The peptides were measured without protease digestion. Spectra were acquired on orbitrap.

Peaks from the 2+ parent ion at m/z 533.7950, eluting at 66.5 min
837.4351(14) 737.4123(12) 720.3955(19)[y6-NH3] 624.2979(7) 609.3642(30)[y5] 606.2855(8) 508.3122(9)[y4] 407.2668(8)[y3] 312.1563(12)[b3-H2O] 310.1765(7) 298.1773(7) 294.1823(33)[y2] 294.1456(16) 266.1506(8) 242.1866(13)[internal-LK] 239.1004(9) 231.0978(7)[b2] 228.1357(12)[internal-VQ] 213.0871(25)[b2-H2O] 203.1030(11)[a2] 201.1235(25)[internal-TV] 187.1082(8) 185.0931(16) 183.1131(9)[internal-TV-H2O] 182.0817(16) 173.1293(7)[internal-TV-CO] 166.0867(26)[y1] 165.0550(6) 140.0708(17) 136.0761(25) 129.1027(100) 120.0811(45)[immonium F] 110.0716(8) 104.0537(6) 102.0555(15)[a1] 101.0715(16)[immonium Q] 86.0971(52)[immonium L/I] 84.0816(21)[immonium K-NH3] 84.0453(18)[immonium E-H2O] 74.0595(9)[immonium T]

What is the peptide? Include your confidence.
ETVQTTLKF
Confidence: very strong
Runners-up: nothing close